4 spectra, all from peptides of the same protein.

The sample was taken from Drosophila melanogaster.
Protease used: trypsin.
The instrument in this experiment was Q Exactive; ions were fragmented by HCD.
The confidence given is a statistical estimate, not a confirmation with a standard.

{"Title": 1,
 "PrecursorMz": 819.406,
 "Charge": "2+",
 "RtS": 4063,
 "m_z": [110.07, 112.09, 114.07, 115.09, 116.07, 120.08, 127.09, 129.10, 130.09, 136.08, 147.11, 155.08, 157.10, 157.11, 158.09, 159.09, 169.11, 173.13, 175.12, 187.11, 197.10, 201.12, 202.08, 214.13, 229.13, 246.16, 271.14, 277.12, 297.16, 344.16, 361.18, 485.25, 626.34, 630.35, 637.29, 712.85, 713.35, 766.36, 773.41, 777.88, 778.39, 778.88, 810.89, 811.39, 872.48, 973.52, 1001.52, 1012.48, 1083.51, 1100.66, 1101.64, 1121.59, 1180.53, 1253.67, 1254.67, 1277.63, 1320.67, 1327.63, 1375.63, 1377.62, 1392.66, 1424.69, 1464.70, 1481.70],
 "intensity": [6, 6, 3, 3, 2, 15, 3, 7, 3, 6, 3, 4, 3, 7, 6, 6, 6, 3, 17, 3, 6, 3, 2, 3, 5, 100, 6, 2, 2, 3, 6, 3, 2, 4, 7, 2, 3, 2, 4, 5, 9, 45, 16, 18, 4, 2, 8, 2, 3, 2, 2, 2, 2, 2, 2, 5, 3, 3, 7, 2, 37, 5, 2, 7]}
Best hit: RGPPFAFVEFEDAR
Estimated probability: 0.99
Fragment annotation: [(112.09, "R-NH3 immonium"), (120.08, "F immonium"), (127.09, "int GP-CO"), (155.08, "int GP"), (157.11, "y1-H2O"), (158.09, "y1-NH3"), (175.12, "y1"), (197.10, "b2-NH3"), (214.13, "b2"), (229.13, "y2-NH3"), (246.16, "y2"), (277.12, "int EF"), (344.16, "y3-NH3"), (361.18, "y3"), (626.34, "b6"), (637.29, "y5"), (712.85, "y12^2"), (713.35, "y12^2 M+1"), (773.41, "b7"), (810.89, "parent-NH3^2"), (811.39, "parent-NH3^2 M+1"), (872.48, "b8"), (973.52, "a9"), (1001.52, "b9"), (1012.48, "y8"), (1083.51, "y9"), (1277.63, "b11"), (1327.63, "y11"), (1375.63, "b12-NH3"), (1392.66, "b12"), (1424.69, "y12"), (1481.70, "y13")]

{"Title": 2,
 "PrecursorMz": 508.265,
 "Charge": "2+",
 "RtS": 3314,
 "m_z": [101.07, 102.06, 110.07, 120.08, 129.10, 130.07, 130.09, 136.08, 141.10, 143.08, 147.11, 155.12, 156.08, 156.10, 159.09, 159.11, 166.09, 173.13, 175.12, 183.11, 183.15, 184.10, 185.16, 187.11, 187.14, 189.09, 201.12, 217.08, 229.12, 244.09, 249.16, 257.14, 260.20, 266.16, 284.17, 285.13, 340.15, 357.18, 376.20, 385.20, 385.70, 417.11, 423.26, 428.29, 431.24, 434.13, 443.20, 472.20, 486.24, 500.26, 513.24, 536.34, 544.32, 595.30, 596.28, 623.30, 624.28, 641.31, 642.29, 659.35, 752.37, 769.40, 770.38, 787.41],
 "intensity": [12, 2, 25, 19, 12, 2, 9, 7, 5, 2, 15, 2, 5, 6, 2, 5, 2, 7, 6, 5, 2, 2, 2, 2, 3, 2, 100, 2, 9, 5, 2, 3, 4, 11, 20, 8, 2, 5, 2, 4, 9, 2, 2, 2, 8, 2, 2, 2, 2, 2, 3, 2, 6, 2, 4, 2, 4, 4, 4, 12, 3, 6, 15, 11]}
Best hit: DIQDLFHK
Estimated probability: 0.99
Fragment annotation: [(101.07, "Q immonium"), (110.07, "H immonium"), (120.08, "F immonium"), (129.10, "y1-H2O"), (130.09, "y1-NH3"), (147.11, "y1"), (201.12, "a2"), (229.12, "b2"), (244.09, "int QD"), (257.14, "int FH-CO"), (266.16, "y2-H2O"), (284.17, "y2"), (285.13, "int FH"), (340.15, "b3-NH3"), (357.18, "b3"), (385.20, "y6-H2O^2"), (385.70, "y6-NH3^2"), (431.24, "y3"), (472.20, "b4"), (513.24, "int DLFH"), (544.32, "y4"), (659.35, "y5"), (769.40, "y6-H2O"), (770.38, "y6-NH3"), (787.41, "y6")]

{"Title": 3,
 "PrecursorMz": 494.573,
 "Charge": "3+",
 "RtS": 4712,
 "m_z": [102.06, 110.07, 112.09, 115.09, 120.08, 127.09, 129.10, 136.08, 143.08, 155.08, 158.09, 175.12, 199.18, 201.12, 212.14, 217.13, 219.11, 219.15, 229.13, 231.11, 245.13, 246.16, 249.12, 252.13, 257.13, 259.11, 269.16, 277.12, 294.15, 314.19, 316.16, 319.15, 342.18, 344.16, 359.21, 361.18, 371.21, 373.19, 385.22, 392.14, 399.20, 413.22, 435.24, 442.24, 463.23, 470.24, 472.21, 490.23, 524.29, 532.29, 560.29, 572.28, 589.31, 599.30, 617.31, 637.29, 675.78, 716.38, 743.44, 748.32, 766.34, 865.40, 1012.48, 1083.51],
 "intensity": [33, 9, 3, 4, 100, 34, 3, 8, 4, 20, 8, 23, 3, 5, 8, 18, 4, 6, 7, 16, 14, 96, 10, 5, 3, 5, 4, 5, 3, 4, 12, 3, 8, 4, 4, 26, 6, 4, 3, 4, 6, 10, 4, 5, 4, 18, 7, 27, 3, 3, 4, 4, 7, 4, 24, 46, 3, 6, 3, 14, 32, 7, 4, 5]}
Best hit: GPPFAFVEFEDAR
Estimated probability: 0.99
Fragment annotation: [(102.06, "E immonium"), (112.09, "R-NH3 immonium"), (120.08, "F immonium"), (127.09, "a2"), (155.08, "b2"), (158.09, "y1-NH3"), (175.12, "y1"), (217.13, "int PF-CO"), (219.11, "int FA"), (245.13, "int PF"), (246.16, "y2"), (249.12, "int EF-CO"), (252.13, "b3"), (259.11, "int EF-H2O"), (277.12, "int EF"), (316.16, "int PFA"), (319.15, "y5^2"), (342.18, "int PPF"), (344.16, "y3-NH3"), (361.18, "y3"), (371.21, "a4"), (392.14, "int FED"), (399.20, "b4"), (413.22, "int PPFA"), (442.24, "a5"), (463.23, "int PFAF"), (470.24, "b5"), (472.21, "y4-H2O"), (490.23, "y4"), (560.29, "int PPFAF"), (589.31, "a6"), (599.30, "b6-H2O"), (617.31, "b6"), (637.29, "y5"), (716.38, "b7"), (748.32, "y6-H2O"), (766.34, "y6"), (865.40, "y7"), (1012.48, "y8"), (1083.51, "y9")]

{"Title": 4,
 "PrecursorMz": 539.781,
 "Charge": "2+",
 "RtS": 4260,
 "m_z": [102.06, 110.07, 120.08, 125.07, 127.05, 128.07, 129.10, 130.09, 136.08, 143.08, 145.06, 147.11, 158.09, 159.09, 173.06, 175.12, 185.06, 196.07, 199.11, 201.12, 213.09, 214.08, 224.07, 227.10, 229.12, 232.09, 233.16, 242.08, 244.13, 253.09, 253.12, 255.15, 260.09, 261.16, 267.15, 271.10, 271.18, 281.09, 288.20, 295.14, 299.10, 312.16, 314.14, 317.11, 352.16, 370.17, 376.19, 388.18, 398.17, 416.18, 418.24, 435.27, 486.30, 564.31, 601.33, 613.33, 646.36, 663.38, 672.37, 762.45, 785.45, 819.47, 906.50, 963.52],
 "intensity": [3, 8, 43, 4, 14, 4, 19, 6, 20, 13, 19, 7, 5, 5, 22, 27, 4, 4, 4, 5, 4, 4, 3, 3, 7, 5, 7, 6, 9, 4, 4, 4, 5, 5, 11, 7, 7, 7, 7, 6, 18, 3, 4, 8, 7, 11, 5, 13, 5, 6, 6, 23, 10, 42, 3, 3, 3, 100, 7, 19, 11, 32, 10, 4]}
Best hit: DGSGVVEFLR
Estimated probability: 0.99
Fragment annotation: [(102.06, "E immonium"), (120.08, "F immonium"), (145.06, "a2"), (158.09, "y1-NH3"), (173.06, "b2"), (175.12, "y1"), (201.12, "int VE-CO"), (229.12, "int VE"), (232.09, "a3"), (233.16, "int FL-CO"), (242.08, "b3-H2O"), (244.13, "int SGV"), (260.09, "b3"), (261.16, "int FL"), (271.18, "y2-NH3"), (288.20, "y2"), (299.10, "b4-H2O"), (317.11, "b4"), (376.19, "int VEF"), (388.18, "a5"), (398.17, "b5-H2O"), (416.18, "b5"), (418.24, "y3-NH3"), (435.27, "y3"), (564.31, "y4"), (646.36, "y5-NH3"), (663.38, "y5"), (762.45, "y6"), (819.47, "y7"), (906.50, "y8"), (963.52, "y9")]

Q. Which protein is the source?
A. LD40489p (SF2, Q9V3W7).

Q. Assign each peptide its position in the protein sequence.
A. DIQDLFHK (22-29), RGPPFAFVEFEDAR (42-55), GPPFAFVEFEDAR (43-55), DGSGVVEFLR (149-158).

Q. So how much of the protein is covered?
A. The protein has 255 residues and they cover 32 of them (13%).